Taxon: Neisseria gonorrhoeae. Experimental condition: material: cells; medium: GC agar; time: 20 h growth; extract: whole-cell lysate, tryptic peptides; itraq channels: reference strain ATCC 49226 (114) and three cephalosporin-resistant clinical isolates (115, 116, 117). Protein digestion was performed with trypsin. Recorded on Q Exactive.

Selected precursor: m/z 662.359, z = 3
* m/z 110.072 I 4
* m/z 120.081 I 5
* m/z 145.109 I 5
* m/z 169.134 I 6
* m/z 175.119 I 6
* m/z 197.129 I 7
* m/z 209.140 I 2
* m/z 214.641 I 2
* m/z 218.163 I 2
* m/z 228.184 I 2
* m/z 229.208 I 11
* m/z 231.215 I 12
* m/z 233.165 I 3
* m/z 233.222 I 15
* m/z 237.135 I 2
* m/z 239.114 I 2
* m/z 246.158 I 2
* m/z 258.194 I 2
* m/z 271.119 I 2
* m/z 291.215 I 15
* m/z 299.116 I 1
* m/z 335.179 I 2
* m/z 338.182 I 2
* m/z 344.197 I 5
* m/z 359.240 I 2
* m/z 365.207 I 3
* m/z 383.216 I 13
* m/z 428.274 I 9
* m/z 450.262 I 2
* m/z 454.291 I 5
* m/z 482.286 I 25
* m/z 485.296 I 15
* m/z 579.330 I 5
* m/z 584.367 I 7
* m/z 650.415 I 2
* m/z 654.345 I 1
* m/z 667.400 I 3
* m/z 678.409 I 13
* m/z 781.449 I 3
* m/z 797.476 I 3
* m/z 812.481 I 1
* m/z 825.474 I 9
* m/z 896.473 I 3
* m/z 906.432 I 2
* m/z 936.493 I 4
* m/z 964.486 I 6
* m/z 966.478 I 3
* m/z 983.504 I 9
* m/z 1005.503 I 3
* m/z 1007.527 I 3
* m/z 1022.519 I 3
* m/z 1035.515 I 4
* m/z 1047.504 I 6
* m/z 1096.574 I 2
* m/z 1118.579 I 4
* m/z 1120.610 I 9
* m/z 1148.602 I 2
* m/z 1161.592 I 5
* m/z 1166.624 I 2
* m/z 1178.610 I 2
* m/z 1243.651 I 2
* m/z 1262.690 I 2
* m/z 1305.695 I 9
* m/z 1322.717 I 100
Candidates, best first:
#1 (+144.10)-THVPVFISDNM(+15.99)VGHK(+144.10): 0.90
Formula: C83[13C]6H141N23[15N]2O24S
Calculated mass: 1984.0444 Da
Share of listed intensity explained: 40%
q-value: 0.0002
From protein: Small ribosomal subunit protein uS19 (rpsS, Q5F5T1)
Location: 56-70
Taxon: Neisseria gonorrhoeae
Neutral mass: 1984.055 Da
Stretches of unproven order: P4-V5, S8-M11
Explained peaks: 110.072 [imm H], 120.081 [imm F], 145.109 [cleaved tag], 214.641 [y2 2+], 218.163 [a1], 246.158 [b1], 291.215 [y1], 344.197 [internal PVF], 365.207 [b2-H2O], 383.216 [b2], 428.274 [y2], 454.291 [a3], 482.286 [b3], 485.296 [y3], 584.367 [y4], 650.415 [a5], 667.400 [y5-CH4SO], 678.409 [b5], 781.449 [y6-CH4SO], 797.476 [a6], 825.474 [b6], 896.473 [y7-CH4SO], 983.504 [y8-CH4SO], 1047.504 [y8], 1243.651 [y10-CH4SO]